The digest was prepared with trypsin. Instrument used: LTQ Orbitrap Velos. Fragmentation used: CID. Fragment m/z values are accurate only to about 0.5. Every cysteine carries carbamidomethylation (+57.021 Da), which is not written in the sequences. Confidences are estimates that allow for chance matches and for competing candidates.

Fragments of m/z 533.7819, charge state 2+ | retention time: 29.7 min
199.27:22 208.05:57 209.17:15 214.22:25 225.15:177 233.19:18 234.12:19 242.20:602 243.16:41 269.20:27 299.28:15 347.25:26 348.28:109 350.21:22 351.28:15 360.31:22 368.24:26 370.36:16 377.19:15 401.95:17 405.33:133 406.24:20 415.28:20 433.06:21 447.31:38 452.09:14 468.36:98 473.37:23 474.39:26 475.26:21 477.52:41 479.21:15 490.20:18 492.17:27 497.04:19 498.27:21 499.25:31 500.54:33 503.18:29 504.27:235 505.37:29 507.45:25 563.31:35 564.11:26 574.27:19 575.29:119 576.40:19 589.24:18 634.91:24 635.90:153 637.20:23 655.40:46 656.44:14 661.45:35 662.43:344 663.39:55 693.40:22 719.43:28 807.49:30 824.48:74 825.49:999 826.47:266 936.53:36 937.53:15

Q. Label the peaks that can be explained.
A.
825.49 y7
242.20 b2
662.43 y6
826.47 y7 M+1
504.27 y4
225.15 b2-NH3
405.33 b3
575.29 y5
348.28 y2
468.36 y8-H2O^2+
663.39 y6 M+1
447.31 y3
936.53 y8-NH3
563.31 b5
807.49 y7-H2O
505.37 y4 M+1
719.43 b7
492.17 b4
214.22 a2
406.24 b3 M+1
576.40 y5 M+1
937.53 y8-NH3 M+1

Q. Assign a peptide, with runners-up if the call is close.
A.
1) LQYSAGVYR(+10.01): 99%